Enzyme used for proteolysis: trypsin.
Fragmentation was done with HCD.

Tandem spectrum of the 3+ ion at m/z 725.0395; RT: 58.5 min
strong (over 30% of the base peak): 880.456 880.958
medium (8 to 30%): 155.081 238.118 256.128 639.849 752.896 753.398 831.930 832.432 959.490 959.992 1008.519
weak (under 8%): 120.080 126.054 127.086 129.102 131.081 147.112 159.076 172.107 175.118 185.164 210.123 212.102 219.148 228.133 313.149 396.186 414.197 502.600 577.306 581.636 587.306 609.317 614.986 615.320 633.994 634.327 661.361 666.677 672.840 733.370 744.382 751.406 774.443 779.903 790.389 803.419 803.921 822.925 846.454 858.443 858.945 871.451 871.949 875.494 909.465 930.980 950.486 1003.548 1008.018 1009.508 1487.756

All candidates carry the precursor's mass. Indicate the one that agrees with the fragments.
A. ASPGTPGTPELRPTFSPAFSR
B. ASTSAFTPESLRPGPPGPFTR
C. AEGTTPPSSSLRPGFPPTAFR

A (ASPGTPGTPELRPTFSPAFSR). Matches among the b and y ions: 15 for A, 4 for B and 1 for C.

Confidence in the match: 99%
Peak annotations: imm(F) 120.08, internal PG-CO 127.09, a2 131.08, internal PG 155.08, b2 159.08, y1 175.12, a3 228.13, b3-H2O 238.12, b3 256.13, b4 313.15, b5-H2O 396.19, b5 414.20, y5 577.31, y11++ 639.85, b14-H2O++ 672.84, y13-NH3++ 744.38, y13++ 752.90, y13++ isotope 753.40, b16-NH3++ 790.39, y14++ 803.42, y14++ isotope 803.92, y15-H2O++ 822.93, y15++ 831.93, y15++ isotope 832.43, y16-H2O++ 871.45, y16-NH3++ 871.95, y16++ 880.46, y16++ isotope 880.96, y17++ 930.98, y18-H2O++ 950.49, y18++ 959.49, y18++ isotope 959.99, y19++ 1008.02, y19++ isotope 1008.52, y9 1009.51, y13-NH3 1487.76